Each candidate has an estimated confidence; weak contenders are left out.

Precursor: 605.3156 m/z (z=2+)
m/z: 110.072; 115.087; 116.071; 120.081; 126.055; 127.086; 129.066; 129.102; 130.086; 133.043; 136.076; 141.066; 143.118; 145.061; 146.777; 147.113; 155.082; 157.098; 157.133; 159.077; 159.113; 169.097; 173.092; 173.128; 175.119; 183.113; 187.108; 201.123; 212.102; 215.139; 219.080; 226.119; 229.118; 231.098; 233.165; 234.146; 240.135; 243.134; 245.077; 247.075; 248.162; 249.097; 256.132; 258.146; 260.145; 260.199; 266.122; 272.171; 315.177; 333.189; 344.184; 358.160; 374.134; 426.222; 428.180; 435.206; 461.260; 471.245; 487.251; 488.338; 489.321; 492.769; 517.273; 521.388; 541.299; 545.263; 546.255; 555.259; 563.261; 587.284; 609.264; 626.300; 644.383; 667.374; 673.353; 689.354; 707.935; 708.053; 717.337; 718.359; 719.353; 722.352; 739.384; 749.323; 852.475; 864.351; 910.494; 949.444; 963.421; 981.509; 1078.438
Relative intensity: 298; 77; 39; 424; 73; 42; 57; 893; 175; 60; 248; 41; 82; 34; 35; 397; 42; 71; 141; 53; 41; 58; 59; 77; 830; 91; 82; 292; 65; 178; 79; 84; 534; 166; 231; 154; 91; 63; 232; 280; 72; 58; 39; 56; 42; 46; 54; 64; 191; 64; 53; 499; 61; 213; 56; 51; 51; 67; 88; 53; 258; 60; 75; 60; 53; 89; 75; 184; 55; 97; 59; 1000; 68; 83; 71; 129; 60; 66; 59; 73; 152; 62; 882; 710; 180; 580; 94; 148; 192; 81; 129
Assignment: LDELIAENHR [very strong, 99%]
Modified residues: none
Error: +1.4 ppm
Share of listed intensity explained: 35%
Bond coverage: 7 of 9
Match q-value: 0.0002
Protein match: Nucleoprotein TPR (LOC412508, A0A7M7GU02)
Protein's organism: Apis mellifera
Measured neutral mass: 1208.617 Da
Order not shown by the fragments: L1-D2, N8-H9
Fragment annotation: 110.07: H immonium | 175.12: y1 | 201.12: a2 | 229.12: b2 | 358.16: b3 | 426.22: y3 | 471.25: b4 | 555.26: y4 | 626.30: y5 | 722.35: y6-NH3 | 739.38: y6 | 852.48: y7 | 981.51: y8

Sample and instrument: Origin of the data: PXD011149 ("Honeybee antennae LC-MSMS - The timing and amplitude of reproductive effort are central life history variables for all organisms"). The sample is from Apis mellifera. The study asks why honey bees selected for royal jelly production raise far more queens, focusing on sensory differences in nurse bees. Antennal proteomes of nurse bees from unselected Italian bees and royal jelly bees (3 colonies each) were compared by label-free quantification. Proteins were digested with trypsin. Mass spectrometer used: Q Exactive.